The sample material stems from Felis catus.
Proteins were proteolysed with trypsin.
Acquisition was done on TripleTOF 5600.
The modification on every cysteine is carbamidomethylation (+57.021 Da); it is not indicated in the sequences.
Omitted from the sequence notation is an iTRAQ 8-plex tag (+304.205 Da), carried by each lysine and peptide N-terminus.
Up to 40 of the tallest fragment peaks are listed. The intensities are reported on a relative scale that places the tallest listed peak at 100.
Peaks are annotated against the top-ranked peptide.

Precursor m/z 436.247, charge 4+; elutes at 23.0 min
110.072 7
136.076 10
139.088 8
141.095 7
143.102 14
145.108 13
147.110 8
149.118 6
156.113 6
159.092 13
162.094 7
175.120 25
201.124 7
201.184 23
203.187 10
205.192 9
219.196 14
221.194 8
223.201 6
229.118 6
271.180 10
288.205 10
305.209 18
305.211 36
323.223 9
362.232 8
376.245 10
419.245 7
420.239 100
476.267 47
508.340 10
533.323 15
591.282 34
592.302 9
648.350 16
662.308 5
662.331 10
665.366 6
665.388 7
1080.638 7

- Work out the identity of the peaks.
    175.12 y1 +R
  288.21 y2 +I
  419.25 y3 +M
  476.27 y4 +G
  591.28 y5 +D
  662.33 y6 +A
  420.24 b1 +D
  533.32 b2 +L
  648.35 b3 +D
  1080.64 b4 +K
  271.18 y2-NH3
  201.12 internal LD-CO
  229.12 internal LD
  305.21 cleaved tag

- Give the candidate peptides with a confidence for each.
  DLDKADGMIR
Match confidence: firm, 99%

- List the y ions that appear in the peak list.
  y1, y2, y3, y4, y5 and y6.